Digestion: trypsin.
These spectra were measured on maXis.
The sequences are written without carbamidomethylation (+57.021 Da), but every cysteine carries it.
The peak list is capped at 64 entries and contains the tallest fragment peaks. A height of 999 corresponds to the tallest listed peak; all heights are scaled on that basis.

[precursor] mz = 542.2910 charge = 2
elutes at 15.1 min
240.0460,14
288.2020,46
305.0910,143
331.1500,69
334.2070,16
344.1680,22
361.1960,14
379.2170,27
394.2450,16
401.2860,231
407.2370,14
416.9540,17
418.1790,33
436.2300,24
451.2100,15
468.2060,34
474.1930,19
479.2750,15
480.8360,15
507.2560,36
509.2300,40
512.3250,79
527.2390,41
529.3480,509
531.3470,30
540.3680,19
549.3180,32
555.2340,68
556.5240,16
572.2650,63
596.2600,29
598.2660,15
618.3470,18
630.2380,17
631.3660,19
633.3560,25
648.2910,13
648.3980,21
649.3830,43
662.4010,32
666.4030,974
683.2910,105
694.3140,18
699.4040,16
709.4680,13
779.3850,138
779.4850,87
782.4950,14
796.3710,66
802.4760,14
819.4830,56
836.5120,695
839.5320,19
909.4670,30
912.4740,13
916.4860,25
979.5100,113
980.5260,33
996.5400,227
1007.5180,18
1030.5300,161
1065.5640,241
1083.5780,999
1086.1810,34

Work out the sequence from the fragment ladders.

With m/z 542.2910 and charge 2+, the precursor has a neutral mass of 1082.567 Da.

Here is the y series, read from the C-terminus and starting from water plus a proton (19.018):
y2 288.2020: +269.1842 = a gap consistent with L/I + R
y3 401.2860: +113.0840 = L/I
y4 529.3480: +128.0620 = Q
y5 666.4030: +137.0550 = H
y6 779.4850: +113.0820 = L/I
y7 836.5120: +57.0270 = G
y8 996.5400: +160.0280 = C(+57.02)
Intact peptide (MH+) less the final y ion: 87.03 = S

The b-ion series, read from the N-terminus, with a start of 1.007 (one proton):
b(n) 305.0910: +304.0837 = a gap (residues unknown)
b(n) 418.1790: +113.0880 = L/I
b(n) 555.2340: +137.0550 = H
b(n) 683.2910: +128.0570 = Q
b(n) 796.3710: +113.0800 = L/I
b(n) 909.4670: +113.0960 = L/I
From the end of the b ladder to the whole peptide (MH+, less water): 156.10 = R

Result: SCGLHQLLR, 1082.565 Da (calculated). These steps cannot tell L from I.

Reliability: confident, 99%
Fragment ions:
288.2020 y2+
305.0910 b3+
401.2860 y3+
418.1790 b4+
436.2300 int. GLHQ
512.3250 y4-NH3+
527.2390 a5+
529.3480 y4+
555.2340 b5+
649.3830 y5-NH3+
666.4030 y5+
683.2910 b6+
779.4850 y6+
796.3710 b7+
819.4830 y7-NH3+
836.5120 y7+
909.4670 b8+
979.5100 y8-NH3+
996.5400 y8+
1083.5780 p+